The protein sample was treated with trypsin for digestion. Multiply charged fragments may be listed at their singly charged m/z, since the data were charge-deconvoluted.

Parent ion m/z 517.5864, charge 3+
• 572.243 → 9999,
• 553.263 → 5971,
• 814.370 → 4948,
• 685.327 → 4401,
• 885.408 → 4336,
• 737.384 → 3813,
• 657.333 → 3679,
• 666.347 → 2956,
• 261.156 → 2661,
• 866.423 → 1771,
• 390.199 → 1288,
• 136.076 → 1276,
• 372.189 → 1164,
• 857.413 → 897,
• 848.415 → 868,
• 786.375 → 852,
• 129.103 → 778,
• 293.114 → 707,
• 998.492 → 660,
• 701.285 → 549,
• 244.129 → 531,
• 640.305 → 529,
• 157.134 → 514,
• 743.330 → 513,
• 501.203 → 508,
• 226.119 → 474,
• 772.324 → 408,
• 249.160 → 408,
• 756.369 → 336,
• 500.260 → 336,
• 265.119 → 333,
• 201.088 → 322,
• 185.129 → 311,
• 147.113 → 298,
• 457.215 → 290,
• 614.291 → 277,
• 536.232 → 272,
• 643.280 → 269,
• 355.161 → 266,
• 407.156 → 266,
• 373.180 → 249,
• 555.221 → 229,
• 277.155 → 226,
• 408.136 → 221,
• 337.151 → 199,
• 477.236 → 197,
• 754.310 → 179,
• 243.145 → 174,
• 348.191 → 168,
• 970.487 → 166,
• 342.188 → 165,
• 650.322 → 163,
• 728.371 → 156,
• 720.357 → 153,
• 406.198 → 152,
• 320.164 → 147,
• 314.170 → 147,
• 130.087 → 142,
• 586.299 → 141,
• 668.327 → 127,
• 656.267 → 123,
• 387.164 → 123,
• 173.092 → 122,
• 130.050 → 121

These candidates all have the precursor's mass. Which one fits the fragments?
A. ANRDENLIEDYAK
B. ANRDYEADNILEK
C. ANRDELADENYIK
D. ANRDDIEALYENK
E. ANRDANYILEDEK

D, i.e. ANRDDIEALYENK. The b and y ions that match come to 3 for A, 3 for B, 5 for C, 14 for D and 3 for E.

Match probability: 99%
Annotated peaks: 572.243 is b5; 553.263 is y4; 814.370 is b7; 685.327 is b6; 885.408 is b8; 737.384 is y6; 657.333 is a6; 666.347 is y5; 261.156 is y2; 866.423 is y7; 390.199 is y3; 136.076 is immonium Y; 372.189 is y3-H2O; 857.413 is a8; 848.415 is y7-H2O; 786.375 is a7; 129.103 is y1-H2O; 293.114 is int(YE); 998.492 is b9; 244.129 is y2-NH3; 157.134 is int(AL-CO); 501.203 is int(NRDD); 249.160 is int(LY-CO); 265.119 is int(YE-CO); 201.088 is int(EA); 185.129 is int(AL); 147.113 is y1; 457.215 is b4; 536.232 is y4-NH3; 407.156 is int(YEN); 555.221 is b5-NH3; 277.155 is int(LY); 477.236 is int(EALY); 243.145 is y2-H2O; 348.191 is int(ALY); 342.188 is b3; 720.357 is y6-NH3; 406.198 is int(LYE); 314.170 is int(IEA); 130.087 is y1-NH3; 387.164 is int(RDD); 173.092 is int(EA-CO)